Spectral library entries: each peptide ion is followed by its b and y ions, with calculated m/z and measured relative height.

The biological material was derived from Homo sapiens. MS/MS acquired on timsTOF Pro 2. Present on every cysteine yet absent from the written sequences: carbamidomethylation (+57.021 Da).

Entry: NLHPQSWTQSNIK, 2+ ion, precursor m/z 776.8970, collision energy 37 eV
```
365.193	21.4 (b3)
690.378	81.2 (y6)
863.416	100.0 (b7)
964.464	80.4 (b8)
1092.522	100.0 (b9)
1188.601	75.9 (y10)
1293.597	45.5 (b11)
1325.660	88.4 (y11)
```

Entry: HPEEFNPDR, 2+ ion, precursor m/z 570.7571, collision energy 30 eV
```
387.199	62.1 (y3)
501.242	67.9 (y4)
648.310	98.5 (y5)
754.315	90.5 (b6)
777.353	79.5 (y6)
851.368	80.3 (b7)
906.395	63.5 (y7)
966.395	71.5 (b8)
1003.448	100.0 (y8)
```

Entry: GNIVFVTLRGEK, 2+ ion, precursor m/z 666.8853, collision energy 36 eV
```
384.224	73.9 (b4)
630.361	70.1 (b6)
703.410	100.0 (y6)
802.478	45.2 (y7)
949.547	68.8 (y8)
1048.615	59.2 (y9)
```

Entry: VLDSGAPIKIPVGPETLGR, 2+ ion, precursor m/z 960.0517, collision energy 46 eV
```
345.224	85.1 (y3)
446.272	71.4 (y4)
543.277	55.3 (b6)
640.330	28.6 (b7)
729.389	66.5 (y7)
753.414	67.7 (b8)
828.457	49.1 (y8)
881.509	33.5 (b9)
925.510	54.1 (y9)
994.593	100.0 (b10)
1038.594	46.6 (y10)
1166.689	60.3 (y11)
1190.714	6.2 (b12)
1279.773	75.1 (y12)
1376.826	41.6 (y13)
```

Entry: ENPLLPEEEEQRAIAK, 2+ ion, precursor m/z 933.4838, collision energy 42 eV
```
244.093	59.4 (b2)
341.146	100.0 (b3)
454.230	55.6 (b4)
567.314	78.1 (b5)
1051.494	41.3 (b9)
1299.654	70.6 (y11)
1308.595	58.1 (b11)
```

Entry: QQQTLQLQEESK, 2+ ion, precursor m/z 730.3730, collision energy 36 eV
```
363.187	69.8 (y3)
385.183	59.2 (b3)
486.231	100.0 (b4)
492.230	52.7 (y4)
599.315	37.3 (b5)
620.289	71.0 (y5)
727.373	97.0 (b6)
733.373	66.3 (y6)
861.431	63.9 (y7)
974.515	65.1 (y8)
1075.563	58.6 (y9)
1203.622	45.0 (y10)
```

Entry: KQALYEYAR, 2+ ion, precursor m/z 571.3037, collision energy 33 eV
```
409.219	74.0 (y3)
701.325	79.7 (y5)
733.388	100.0 (b6)
814.409	75.6 (y6)
885.446	99.2 (y7)
1013.505	80.5 (y8)
```

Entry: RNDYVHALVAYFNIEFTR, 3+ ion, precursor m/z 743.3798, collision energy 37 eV
```
333.184	55.0 (y5^2)
393.188	57.1 (b6^2)
428.707	88.4 (b7^2)
485.249	100.0 (b8^2)
534.783	79.3 (b9^2)
549.242	83.3 (b4)
570.301	64.2 (b10^2)
648.310	41.4 (b5)
651.833	54.1 (b11^2)
686.867	69.2 (y11^2)
725.367	31.3 (b12^2)
779.405	49.0 (y6)
856.406	41.9 (b7)
926.473	49.0 (y7)
1036.515	67.2 (y17^2)
1068.558	56.1 (b9)
1089.536	11.1 (y8)
1160.573	42.4 (y9)
1259.642	48.5 (y10)
1372.726	57.6 (y11)
```

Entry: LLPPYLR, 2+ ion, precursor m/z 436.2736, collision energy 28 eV
```
288.203	11.2 (y2)
451.266	47.6 (y3)
548.319	64.3 (y4)
645.372	100.0 (y5)
758.456	12.0 (y6)
```

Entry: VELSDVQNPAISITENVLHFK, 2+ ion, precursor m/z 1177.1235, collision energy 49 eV
```
544.324	6.0 (y4)
643.330	62.6 (b6)
757.436	36.0 (y6)
771.388	100.0 (b7)
885.431	36.7 (b8)
886.478	53.3 (y7)
987.526	90.7 (y8)
1300.726	21.3 (y11)
1468.816	40.7 (y13)
```